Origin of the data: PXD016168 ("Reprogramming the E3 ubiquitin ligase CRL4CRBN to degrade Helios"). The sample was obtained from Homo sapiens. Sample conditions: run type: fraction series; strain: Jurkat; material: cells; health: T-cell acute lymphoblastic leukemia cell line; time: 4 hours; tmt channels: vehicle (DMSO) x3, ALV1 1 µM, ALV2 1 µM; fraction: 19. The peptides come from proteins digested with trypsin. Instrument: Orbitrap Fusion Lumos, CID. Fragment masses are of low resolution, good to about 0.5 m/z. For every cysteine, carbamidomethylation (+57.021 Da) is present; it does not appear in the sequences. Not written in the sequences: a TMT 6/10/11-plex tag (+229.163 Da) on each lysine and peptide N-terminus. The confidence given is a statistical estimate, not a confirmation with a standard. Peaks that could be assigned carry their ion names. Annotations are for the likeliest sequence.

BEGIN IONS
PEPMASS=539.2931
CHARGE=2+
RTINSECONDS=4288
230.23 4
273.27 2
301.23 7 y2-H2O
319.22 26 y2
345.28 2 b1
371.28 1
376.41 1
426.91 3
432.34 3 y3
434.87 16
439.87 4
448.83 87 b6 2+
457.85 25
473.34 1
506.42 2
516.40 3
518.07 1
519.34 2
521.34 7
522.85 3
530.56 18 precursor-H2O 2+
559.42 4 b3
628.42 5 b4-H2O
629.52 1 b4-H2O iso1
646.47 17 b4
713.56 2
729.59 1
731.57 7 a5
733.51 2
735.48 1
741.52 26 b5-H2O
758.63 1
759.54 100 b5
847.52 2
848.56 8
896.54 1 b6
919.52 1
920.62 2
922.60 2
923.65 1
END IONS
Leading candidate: DTLSIHY
Chance of being right: 98%
Not ruled out: none close
Modifications: only the fixed ones; Chemical formula: C46[13C]4H77N10[15N]O15; Bond coverage: 5 of 6; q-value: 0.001; Species: Homo sapiens; Peptide ends: one end was not made by the enzyme